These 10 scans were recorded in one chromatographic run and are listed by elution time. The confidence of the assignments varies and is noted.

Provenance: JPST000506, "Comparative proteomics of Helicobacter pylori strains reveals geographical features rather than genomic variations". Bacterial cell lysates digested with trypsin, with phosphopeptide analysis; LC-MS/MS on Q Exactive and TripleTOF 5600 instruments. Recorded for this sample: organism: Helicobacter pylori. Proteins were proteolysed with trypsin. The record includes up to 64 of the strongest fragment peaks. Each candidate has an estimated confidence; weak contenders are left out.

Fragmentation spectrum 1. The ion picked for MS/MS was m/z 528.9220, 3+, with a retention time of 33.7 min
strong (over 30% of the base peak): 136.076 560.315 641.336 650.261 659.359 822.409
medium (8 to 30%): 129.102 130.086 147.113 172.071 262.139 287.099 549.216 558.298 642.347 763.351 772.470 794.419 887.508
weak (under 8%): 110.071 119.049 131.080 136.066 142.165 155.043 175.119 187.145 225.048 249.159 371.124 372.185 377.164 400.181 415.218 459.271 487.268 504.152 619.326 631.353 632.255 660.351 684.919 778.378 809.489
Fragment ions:
y(1)-H2O	129.102
y(1)-NH3	130.086
imm. Y	136.076
y(1)	147.113
y(2)	262.139
y(3)	377.164
b(4)	487.268
y(5)	549.216
b(5)	558.298
a(6)	631.353
y(6)-H2O	632.255
b(6)-H2O	641.336
y(6)	650.261
b(6)	659.359
y(7)	763.351
a(7)	794.419
b(7)	822.409
Best candidate: (+57.02)-RVSSATYITGDDDK
Confidence: 65%
Measured neutral mass: 1583.744 Da

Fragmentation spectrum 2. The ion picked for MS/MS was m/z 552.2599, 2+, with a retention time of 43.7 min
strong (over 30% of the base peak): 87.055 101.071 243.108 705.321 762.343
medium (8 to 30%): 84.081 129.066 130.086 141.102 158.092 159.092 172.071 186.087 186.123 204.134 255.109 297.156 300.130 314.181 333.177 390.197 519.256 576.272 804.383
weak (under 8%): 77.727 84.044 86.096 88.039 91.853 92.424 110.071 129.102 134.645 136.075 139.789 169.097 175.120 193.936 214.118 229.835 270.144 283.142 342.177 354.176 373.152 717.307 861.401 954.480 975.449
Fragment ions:
imm. E-H2O	84.044
imm. K-NH3	84.081
imm. N	87.055
a(2)	101.071
b(2)	129.066
y(1)-H2O	129.102
y(1)-NH3	130.086
imm. W	159.092
int. GN	172.071
int. NV-CO	186.123
int. NV	214.118
b(3)	243.108
a(4)	314.181
y(2)	333.177
b(4)	342.177
int. GEW	373.152
y(3)	390.197
y(4)	576.272
y(5)	705.321
y(6)	762.343
y(7)	861.401
y(8)	975.449
Best candidate: AGNVGEWGE(+57.02)K
Confidence: 45%
Lower-ranked matches: AGNVGEWGEK(+57.02), probability 15%; AGNVGE(+57.02)WGEK, probability 10%
The peaks do not settle the modification site.
Measured neutral mass: 1102.505 Da

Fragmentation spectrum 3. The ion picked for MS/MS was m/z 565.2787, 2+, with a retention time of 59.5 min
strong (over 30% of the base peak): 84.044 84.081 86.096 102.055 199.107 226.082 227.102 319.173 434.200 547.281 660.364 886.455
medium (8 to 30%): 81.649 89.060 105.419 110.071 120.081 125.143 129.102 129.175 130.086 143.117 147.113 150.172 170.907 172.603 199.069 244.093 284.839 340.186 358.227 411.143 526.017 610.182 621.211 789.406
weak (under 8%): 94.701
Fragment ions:
imm. E-H2O	84.044
imm. L/I	86.096
a(1)	102.055
int. PE-CO	199.107
b(2)-H2O	226.082
int. PE	227.102
b(2)	244.093
y(3)	319.173
int. PEI	340.186
y(4)	434.200
y(5)	547.281
y(6)	660.364
y(7)	789.406
y(8)	886.455
Best candidate: ENPEILN(+0.98)GSR
Confidence: 99%
Precursor mass error: +1.5 ppm; Intensity explained: 71%; Bond coverage: 6 of 9; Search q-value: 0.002; Measured neutral mass: 1128.543 Da

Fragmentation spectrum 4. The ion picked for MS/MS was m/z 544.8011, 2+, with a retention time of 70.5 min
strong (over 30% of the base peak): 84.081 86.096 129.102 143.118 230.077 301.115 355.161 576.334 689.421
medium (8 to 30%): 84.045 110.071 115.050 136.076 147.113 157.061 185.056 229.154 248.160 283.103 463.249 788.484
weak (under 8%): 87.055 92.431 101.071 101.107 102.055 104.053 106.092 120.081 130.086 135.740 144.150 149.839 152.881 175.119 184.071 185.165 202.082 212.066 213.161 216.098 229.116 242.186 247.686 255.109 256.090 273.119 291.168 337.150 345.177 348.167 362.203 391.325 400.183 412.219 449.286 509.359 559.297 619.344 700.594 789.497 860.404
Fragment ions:
imm. K-NH3	84.081
imm. L/I	86.096
a(1)	87.055
imm. K	101.107
y(1)-H2O	129.102
y(1)-NH3	130.086
y(1)	147.113
int. VI-CO	185.165
a(2)	202.082
b(2)-H2O	212.066
int. VI	213.161
int. TN	216.098
b(2)	230.077
y(2)	248.160
a(3)	273.119
b(3)-H2O	283.103
b(3)	301.115
y(3)-NH3	345.177
y(3)	362.203
b(4)	400.183
y(4)	463.249
y(5)	576.334
y(6)	689.421
y(7)	788.484
Best candidate: NN(+0.98)AVILTNTK
Confidence: 70%
Lower-ranked matches: N(+0.98)NAVILTNTK, probability 30%
The peaks do not settle the modification site.
Measured neutral mass: 1087.588 Da

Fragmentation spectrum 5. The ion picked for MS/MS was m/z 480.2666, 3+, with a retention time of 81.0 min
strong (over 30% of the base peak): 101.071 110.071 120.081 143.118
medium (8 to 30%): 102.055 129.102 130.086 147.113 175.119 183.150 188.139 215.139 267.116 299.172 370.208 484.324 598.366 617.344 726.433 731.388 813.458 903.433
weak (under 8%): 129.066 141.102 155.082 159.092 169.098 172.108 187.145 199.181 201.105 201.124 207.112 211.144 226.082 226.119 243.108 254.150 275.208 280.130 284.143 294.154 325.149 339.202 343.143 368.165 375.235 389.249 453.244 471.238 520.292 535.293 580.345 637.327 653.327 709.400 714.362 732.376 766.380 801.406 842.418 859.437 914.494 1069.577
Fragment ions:
imm. Q	101.071
y(1)-H2O	129.102
y(1)-NH3	130.086
a(1)	143.118
y(1)	147.113
y(2)	275.208
b(2)	299.172
int. PLQ	339.202
int. NPM	343.143
b(3)	370.208
y(3)	389.249
int. PLQN	453.244
int. PMNK	471.238
y(4)	520.292
y(9)²⁺	535.293
b(5)	580.345
y(5)	617.344
y(6)-NH3	714.362
y(6)	731.388
y(7)-NH3	842.418
y(7)	859.437
y(9)	1069.577
Best candidate: (+57.02)-IQAPLQNPMNKK
Confidence: 75%
Measured neutral mass: 1437.778 Da

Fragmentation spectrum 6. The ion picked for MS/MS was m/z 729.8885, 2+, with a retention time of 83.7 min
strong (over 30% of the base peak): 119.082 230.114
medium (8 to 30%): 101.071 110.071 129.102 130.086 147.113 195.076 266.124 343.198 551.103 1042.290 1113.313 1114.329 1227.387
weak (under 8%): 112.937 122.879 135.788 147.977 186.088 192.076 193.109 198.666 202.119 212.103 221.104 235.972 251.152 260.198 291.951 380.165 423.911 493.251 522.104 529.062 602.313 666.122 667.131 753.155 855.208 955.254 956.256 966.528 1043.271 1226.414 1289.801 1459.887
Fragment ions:
a(1)	101.071
imm. H	110.071
y(1)-H2O	129.102
y(1)-NH3	130.086
y(1)	147.113
y(2)	260.198
b(2)	266.124
b(3)	380.165
b(4)	493.251
y(8)	966.528
Best candidate: (+57.02)-AHNIHTPEELLK
Confidence: 35%
Lower-ranked matches: AH(+57.02)NIHTPEELLK, probability 5%
The peaks do not settle the modification site.
Measured neutral mass: 1457.762 Da

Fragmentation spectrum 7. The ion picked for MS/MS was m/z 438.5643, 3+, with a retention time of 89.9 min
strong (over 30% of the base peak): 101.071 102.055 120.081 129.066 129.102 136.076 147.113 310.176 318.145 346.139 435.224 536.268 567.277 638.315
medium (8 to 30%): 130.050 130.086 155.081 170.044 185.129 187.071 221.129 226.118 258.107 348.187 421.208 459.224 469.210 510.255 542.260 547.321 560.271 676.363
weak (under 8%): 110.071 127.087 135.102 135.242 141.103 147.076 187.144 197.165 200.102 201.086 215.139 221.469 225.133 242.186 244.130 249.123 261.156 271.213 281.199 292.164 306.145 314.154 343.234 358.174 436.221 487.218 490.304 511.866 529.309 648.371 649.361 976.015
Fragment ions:
imm. E	102.055
imm. F	120.081
y(1)-H2O	129.102
y(1)-NH3	130.086
imm. Y	136.076
y(2)-NH3²⁺	147.076
y(1)	147.113
int. AGA	200.102
b(2)	242.186
int. GEA	258.107
y(2)-H2O	292.164
int. TFG	306.145
y(2)	310.176
b(3)	343.234
y(3)-H2O	421.208
b(4)	490.304
y(4)	510.255
b(5)-H2O	529.309
b(5)	547.321
y(5)	567.277
y(6)	638.315
a(6)	648.371
b(6)	676.363
Best candidate: KITFGEAGAEYK
Confidence: 99%
Precursor mass error: +3.6 ppm; Intensity explained: 56%; Bond coverage: 9 of 11; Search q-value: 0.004; Measured neutral mass: 1312.671 Da

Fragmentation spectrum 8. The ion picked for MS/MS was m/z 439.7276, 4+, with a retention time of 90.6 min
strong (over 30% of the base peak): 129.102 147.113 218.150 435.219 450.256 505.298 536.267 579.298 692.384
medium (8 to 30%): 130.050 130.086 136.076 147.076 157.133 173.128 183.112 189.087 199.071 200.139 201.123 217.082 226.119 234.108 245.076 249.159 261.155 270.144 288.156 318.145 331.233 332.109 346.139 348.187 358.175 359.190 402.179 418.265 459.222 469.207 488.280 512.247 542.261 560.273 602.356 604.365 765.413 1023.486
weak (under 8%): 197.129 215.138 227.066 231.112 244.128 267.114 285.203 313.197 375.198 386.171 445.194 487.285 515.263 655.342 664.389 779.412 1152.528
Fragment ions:
y(1)-H2O	129.102
y(1)-NH3	130.086
y(1)	147.113
int. SE-CO	189.087
int. SE-H2O	199.071
y(2)-H2O	200.139
y(2)-NH3	201.123
int. SE	217.082
y(2)	218.150
int. ED-H2O	227.066
int. ED	245.076
int. SSI-H2O	270.144
a(2)	285.203
int. SSI	288.156
b(2)	313.197
y(3)	331.233
int. SED	332.109
int. SSIA	359.190
y(4)	418.265
precursor-H2O⁴⁺	435.219
int. LSED	445.194
b(3)	450.256
y(5)-H2O	487.285
y(5)	505.298
b(8)²⁺	512.247
b(4)	579.298
y(6)	604.365
a(5)	664.389
b(5)	692.384
b(6)	779.412
b(8)	1023.486
b(9)	1152.528
Best candidate: (+57.02)-RVHELSEDEVSSIAK
Confidence: 75%
Measured neutral mass: 1754.881 Da

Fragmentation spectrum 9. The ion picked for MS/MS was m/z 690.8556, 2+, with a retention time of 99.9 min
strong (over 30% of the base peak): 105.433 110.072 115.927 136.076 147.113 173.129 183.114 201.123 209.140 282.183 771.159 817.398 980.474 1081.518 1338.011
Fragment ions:
imm. Y	136.076
y(1)	147.113
a(2)	173.129
b(2)-H2O	183.114
b(2)	201.123
b(3)-H2O	282.183
y(7)	817.398
y(8)	980.474
y(9)	1081.518
Best candidate: VTVTYADD(+57.02)QLAK
Confidence: 20%
Lower-ranked matches: VTVTYAD(+57.02)DQLAK, probability 20%
The peaks do not settle the modification site.
Measured neutral mass: 1379.697 Da

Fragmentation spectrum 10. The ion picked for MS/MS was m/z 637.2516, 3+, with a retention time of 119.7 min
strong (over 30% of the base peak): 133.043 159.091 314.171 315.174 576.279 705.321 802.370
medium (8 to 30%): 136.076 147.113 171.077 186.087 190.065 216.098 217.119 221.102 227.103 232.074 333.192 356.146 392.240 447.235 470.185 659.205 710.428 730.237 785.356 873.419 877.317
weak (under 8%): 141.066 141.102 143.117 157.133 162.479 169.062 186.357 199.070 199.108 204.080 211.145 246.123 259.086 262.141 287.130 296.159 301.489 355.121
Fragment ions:
imm. C(cam)	133.043
y(1)	147.113
imm. W	159.091
a(1)	190.065
int. PE-CO	199.108
int. C(+57.02)A-CO	204.080
int. PE	227.103
int. C(+57.02)A	232.074
y(2)	333.192
int. C(+57.02)GH	355.121
int. PEE	356.146
y(3)	447.235
int. PEEN	470.185
y(4)	576.279
b(5)	659.205
y(5)	705.321
b(6)	730.237
y(6)-NH3	785.356
y(6)	802.370
y(7)	873.419
b(7)	877.317
Best candidate: (+57.02)-C(+57.02)SC(+57.02)GHAFC(+57.02)APEENWK
Confidence: 60%
Lower-ranked matches: C(+57.02)SC(+57.02)GH(+57.02)AFC(+57.02)APEENWK, probability 10%
The peaks do not settle the modification site.
Measured neutral mass: 1908.733 Da